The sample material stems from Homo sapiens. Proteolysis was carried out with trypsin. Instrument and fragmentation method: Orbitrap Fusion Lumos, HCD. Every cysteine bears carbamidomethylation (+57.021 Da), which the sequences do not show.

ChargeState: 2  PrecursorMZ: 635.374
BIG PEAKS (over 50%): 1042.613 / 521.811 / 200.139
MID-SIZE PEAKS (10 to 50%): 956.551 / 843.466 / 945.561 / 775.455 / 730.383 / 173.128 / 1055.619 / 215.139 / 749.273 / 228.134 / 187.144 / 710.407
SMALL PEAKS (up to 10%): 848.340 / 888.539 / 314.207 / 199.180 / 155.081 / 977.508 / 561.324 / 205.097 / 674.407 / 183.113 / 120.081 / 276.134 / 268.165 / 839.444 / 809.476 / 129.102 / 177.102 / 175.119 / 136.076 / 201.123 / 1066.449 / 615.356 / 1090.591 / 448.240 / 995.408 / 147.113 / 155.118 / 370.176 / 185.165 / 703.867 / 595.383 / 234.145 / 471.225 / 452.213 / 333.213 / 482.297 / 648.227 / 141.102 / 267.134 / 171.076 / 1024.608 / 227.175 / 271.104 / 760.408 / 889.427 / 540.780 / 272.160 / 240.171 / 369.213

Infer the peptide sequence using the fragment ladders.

Precursor (2+) at m/z 635.374: neutral mass 1268.733 Da.

y-ion series, C-terminus onward, starting at 19.018 (water plus a proton):
y1 147.113: +128.095 = K
y2 234.145: +87.032 = S
y3 333.213: +99.068 = V
y4 448.240: +115.027 = tentatively D
y5 561.324: +113.084 = L/I
y6 674.407: +113.083 = L/I
y7 775.455: +101.048 = T
y8 888.539: +113.084 = L/I
y9 945.561: +57.022 = G
y10 1042.613: +97.052 = P
Step from the last y ion to MH+: 227.13 = a mass that would fit A + R, or L/I + N, or Q + V

What the steps support is [227.13 Da]PGLTLL[115.027 Da]VSK; they leave the rest open. Each L may be isoleucine.

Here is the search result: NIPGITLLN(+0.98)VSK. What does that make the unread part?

227.13 Da is NI, whose residues add up to 227.127.
115.027 Da is N(+0.98), whose residues add up to 115.027.
Whole peptide: calculated 1268.734 Da, measured 1268.733.

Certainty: 99%
Interpreted peaks:
147.113,y1 +K
234.145,y2 +S
333.213,y3 +V
448.240,y4 +N(+0.98)
561.324,y5 +L
674.407,y6 +L
775.455,y7 +T
888.539,y8 +I
945.561,y9 +G
1042.613,y10 +P
521.811,y10 2+
228.134,b2 +NI
129.102,y1-H2O
1024.608,y10-H2O
200.139,a2
155.081,internal PG
187.144,internal IT-CO
199.180,internal LL-CO
215.139,internal IT
227.175,internal LL
268.165,internal IPG
272.160,internal GIT
369.213,internal PGIT
482.297,internal PGITL
595.383,internal PGITLL